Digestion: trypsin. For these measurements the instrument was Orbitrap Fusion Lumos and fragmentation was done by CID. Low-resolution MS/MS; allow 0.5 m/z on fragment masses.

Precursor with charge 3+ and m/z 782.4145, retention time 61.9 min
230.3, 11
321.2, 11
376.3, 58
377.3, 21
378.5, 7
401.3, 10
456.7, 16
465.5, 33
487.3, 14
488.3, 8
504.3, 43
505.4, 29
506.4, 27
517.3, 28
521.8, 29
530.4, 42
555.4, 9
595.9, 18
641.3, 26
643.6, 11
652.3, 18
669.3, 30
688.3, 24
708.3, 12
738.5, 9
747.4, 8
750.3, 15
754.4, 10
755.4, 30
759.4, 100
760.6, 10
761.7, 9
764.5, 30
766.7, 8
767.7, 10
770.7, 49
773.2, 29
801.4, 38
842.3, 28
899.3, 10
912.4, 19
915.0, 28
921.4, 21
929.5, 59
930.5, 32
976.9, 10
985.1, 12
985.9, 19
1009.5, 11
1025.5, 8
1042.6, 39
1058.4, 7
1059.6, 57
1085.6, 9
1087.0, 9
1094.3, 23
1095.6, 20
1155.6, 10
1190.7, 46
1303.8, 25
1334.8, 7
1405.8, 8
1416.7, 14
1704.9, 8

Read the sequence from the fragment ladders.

Precursor record: m/z 782.4145 | charge 3+ | neutral mass 2344.222 Da.

y series read C-terminus first; origin at water plus a proton (19.018):
y1 376.3: +357.3 = K(+229.16)
y2 504.3: +128.0 = Q
y3 641.3: +137.0 = H
y4 755.4: +114.1 = N
y5 842.3: +86.9 = S
y6 929.5: +87.2 = S
y7 1042.6: +113.1 = L/I
y8 1155.6: +113.0 = L/I
How far from the last y ion to MH+? 1189.6 = a gap that this step does not resolve

The b ions, taken from the N-terminus, build up from a proton (1.007):
b 517.3: +516.3 = a gap that fits M + R, or T + W, after taking off the terminal +229.16 (order open)
b 688.3: +171.0 = a gap that fits G + N (order open)
b 801.4: +113.1 = L/I
b 1059.6: +258.2 = a mass that would fit E + E
b 1190.7: +131.1 = M
b 1303.8: +113.1 = L/I
b 1416.7: +112.9 = L/I
b 1704.9: +288.2 = a gap that fits C(+57.02) + Q (order open)
Remainder from the last b ion to MH+ minus water: 622.3 = a gap that this step does not resolve

Together the steps give [516.3 Da][171.0 Da]L[258.2 Da]MLLSSNHQK[+229.1629], with each open stretch written as its mass. L stands for leucine or isoleucine, which have the same mass.

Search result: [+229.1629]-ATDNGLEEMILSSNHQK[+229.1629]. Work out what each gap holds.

[+229.1629]-ATD accounts for the 516.3 gap (calc. 516.275).
NG accounts for the 171.0 gap (calc. 171.064).
EE accounts for the 258.2 gap (calc. 258.085).
Its calculated mass is 2344.210 Da, and the precursor gives 2344.222.

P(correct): 99%
Identified fragments: 929.5 [y6], 376.3 [y1], 1059.6 [b8], 1190.7 [b9], 504.3 [y2], 530.4 [b8^2+], 1042.6 [y7], 801.4 [b6], 465.5 [y6^2+], 755.4 [y4], 773.2 [y11^2+], 517.3 [b3], 842.3 [y5], 915.0 [y14^2+], 641.3 [y3], 1303.8 [b10], 688.3 [b5], 921.4 [b15^2+], 377.3 [y1 isotope], 985.9 [b16^2+], 652.3 [b10^2+], 595.9 [b9^2+], 487.3 [y2-NH3], 1416.7 [b11], 708.3 [y10^2+], 321.2 [y3^2+], 401.3 [b6^2+], 1155.6 [y8], 1704.9 [b14], 1025.5 [y7-NH3]